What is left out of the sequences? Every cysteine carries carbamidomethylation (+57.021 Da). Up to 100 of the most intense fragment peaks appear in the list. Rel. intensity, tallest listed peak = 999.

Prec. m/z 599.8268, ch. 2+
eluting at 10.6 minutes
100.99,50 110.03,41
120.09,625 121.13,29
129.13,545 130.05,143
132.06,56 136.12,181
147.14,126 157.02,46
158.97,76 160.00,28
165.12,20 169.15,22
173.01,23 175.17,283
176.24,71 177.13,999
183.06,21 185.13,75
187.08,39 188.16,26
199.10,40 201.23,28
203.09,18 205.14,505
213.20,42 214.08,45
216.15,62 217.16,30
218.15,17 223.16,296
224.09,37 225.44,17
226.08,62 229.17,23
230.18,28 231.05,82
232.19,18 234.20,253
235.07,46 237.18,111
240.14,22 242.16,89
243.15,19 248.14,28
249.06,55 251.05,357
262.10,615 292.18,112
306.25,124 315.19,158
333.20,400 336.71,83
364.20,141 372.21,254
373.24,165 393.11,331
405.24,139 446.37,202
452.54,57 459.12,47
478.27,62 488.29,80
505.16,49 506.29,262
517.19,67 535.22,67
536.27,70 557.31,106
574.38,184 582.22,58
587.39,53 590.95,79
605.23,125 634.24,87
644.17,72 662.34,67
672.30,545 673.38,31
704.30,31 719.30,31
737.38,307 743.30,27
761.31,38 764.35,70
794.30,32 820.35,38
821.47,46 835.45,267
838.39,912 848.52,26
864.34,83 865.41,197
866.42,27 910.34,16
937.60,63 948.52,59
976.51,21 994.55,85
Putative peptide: GFGVTYQLVSK
ID confidence: very high, 99%
PTMs: none
Chemical formula: C56H87N13O16
Calculated mass: 1197.6394 Da
Matched intensity: 49%
Cleavages seen: 9 of 10
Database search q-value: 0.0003
Order not fixed by the main ion series: G1-F2
Fragment annotation: 120.09 imm F; 129.13 y(1)-H2O; 136.12 imm Y; 147.14 y(1); 177.13 a(2); 187.08 b(2)-H2O; 205.14 b(2); 216.15 y(2)-H2O; 234.20 y(2); 262.10 b(3); 315.19 y(3)-H2O; 333.20 y(3); 446.37 y(4); 557.31 y(5)-NH3; 574.38 y(5); 737.38 y(6); 821.47 y(7)-NH3; 838.39 y(7); 848.52 b(8)-H2O; 948.52 b(9)-NH3; 976.51 y(9)-H2O; 994.55 y(9)

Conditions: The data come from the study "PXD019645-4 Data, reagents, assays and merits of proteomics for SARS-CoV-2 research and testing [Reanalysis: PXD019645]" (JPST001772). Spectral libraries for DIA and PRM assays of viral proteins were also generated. Protease: trypsin. The peptides were measured on Orbitrap Fusion Lumos. The fragment scans are low resolution (about ±0.5 m/z).